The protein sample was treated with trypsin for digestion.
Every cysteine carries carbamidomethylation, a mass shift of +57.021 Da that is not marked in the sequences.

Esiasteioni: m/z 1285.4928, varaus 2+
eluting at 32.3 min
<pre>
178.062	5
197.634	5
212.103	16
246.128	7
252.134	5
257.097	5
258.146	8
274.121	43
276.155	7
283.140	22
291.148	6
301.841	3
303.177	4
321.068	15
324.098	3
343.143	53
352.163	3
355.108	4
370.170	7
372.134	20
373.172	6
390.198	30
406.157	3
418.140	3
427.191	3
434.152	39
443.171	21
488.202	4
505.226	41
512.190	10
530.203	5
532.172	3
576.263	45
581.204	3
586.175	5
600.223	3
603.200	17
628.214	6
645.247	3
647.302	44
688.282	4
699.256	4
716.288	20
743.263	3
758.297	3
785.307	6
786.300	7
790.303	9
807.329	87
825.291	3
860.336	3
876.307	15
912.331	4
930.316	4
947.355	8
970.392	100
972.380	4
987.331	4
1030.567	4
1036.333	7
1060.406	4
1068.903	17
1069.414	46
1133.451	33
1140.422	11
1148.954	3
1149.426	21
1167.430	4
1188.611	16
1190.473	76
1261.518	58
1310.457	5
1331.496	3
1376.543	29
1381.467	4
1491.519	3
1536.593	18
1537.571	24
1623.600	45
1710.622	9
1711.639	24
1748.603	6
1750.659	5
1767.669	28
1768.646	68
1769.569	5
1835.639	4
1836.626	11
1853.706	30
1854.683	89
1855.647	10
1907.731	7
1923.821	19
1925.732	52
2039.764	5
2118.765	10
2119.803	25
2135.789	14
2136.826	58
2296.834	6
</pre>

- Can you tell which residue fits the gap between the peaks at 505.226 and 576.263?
  Subtraction gives 71.037, which matches the residue mass of alanine (A) (71.037).

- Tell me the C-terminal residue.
  Lysine, written K.

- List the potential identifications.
  - ICCPNASGSSCDAGYYCAADNEK, confident

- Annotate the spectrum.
  212.103 = internal PN | 246.128 = a2 | 258.146 = y2-H2O | 274.121 = b2 | 276.155 = y2 | 283.140 = internal PNA | 321.068 = internal CC | 370.170 = internal PNAS | 372.134 = internal CPN | 373.172 = y3-NH3 | 390.198 = y3 | 406.157 = a3 | 418.140 = internal CAAD | 427.191 = internal PNASG | 434.152 = b3 | 443.171 = internal CPNA | 488.202 = y4-NH3 | 505.226 = y4 | 576.263 = y5 | 628.214 = b5-NH3 | 645.247 = b5 | 647.302 = y6 | 699.256 = b6-NH3 | 716.288 = b6 | 785.307 = b7-H2O | 786.300 = b7-NH3 | 790.303 = y7-NH3 | 807.329 = y7 | 860.336 = b8 | 970.392 = y8 | 1060.406 = y20-NH3^2+ | 1068.903 = y20^2+ | 1133.451 = y9 | 1140.422 = y21-NH3^2+ | 1190.473 = y10 | 1261.518 = y11 | 1376.543 = y12 | 1623.600 = y14 | 1710.622 = y15 | 1767.669 = y16 | 1854.683 = y17 | 1907.731 = y18-H2O | 1925.732 = y18 | 2039.764 = y19 | 2119.803 = y20-NH3 | 2136.826 = y20 | 2296.834 = y21

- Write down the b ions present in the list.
  b2, b3, b5, b6 and b8.

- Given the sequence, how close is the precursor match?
  m/z (calc) = 1285.4880; error = +3.7 ppm.

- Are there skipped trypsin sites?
  Missed cleavages: none.

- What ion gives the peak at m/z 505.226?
  The peak at m/z 505.226 is the ion y4, which here means the last 4 residues (DNEK), charge 1+.